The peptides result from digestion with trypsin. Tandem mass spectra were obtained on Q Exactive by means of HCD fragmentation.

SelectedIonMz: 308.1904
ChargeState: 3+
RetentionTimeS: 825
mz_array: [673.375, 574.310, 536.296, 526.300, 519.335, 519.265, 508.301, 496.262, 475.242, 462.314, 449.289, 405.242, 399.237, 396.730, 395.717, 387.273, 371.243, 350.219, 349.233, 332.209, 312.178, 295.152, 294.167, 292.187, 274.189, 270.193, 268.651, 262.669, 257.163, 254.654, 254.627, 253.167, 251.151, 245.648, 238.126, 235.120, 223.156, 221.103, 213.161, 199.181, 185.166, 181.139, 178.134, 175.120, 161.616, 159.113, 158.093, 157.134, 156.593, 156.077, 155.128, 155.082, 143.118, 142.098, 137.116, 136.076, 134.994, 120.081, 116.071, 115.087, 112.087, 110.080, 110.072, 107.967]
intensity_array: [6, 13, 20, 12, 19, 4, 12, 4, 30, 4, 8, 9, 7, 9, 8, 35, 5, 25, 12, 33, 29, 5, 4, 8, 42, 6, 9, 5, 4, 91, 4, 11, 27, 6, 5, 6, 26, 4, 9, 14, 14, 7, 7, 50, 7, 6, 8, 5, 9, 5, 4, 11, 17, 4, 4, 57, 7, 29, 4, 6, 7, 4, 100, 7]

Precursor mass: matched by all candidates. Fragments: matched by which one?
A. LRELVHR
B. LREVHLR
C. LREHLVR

LREHLVR, listed as C. Matching the b and y ions to the spectrum gives 7 for A, 5 for B and 9 for C.

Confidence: 99%
Assignments: immonium H 110.072 | immonium R-NH3 112.087 | y1-NH3 158.093 | y1 175.120 | b2-NH3 253.167 | y2-NH3 257.163 | y4^2+ 262.669 | b4^2+ 268.651 | b2 270.193 | y2 274.189 | a3 371.243 | y3 387.273 | y6-NH3^2+ 396.730 | b3 399.237 | y6^2+ 405.242 | a4 508.301 | b4-NH3 519.265 | b4 536.296
Probable second peptide in the scan: HIVVYHR (3+, m/z 308.51): b2 251.151 | y2 312.178 | b3 350.219 | b4 449.289 | y3 475.242 | y4 574.310